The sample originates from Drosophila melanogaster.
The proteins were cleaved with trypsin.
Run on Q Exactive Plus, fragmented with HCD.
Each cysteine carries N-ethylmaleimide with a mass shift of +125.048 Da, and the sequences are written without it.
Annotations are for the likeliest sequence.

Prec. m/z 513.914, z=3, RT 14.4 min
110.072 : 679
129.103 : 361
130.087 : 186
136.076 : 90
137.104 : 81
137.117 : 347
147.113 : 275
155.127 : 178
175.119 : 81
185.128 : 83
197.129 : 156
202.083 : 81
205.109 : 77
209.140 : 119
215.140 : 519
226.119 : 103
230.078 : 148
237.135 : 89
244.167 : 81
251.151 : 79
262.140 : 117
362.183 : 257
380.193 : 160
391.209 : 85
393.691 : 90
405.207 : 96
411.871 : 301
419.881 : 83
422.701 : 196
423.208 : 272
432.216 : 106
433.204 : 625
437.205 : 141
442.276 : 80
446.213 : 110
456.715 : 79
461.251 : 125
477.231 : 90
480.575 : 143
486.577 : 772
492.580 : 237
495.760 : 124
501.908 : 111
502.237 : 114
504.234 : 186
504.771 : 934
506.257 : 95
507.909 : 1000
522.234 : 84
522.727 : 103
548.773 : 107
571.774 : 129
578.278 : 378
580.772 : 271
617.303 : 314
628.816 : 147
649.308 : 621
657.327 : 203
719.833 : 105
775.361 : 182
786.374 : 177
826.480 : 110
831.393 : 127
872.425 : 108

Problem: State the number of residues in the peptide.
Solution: A total of 13 residues.

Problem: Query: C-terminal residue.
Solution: Lysine, written K.

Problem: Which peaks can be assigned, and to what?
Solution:
y1 +K	147.113
y2 +D	262.140
y4 +SQ	477.231
y5 +T	578.278
y7 +HA	786.374
y7++	393.691
y10++ +VQM(ox)	580.772
y11+++ +H	433.204
b3 +EIH	380.193
b7++	446.213
y1-H2O	129.103
y1-NH3	130.087
y9-H2O++	522.234
y9-NH3++	522.727
y10-CH4SO++	548.773
b3-H2O	362.183
b4-H2O	461.251
b7-H2O++	437.205
a2	215.140
prec-CH4SO+++	492.580
prec-H2O+++	507.909
int HV-CO	209.140
int HV	237.135
int IH	251.151
imm. H	110.072

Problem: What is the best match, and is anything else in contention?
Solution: EIHVQM(ox)HATSQDK, probability 99%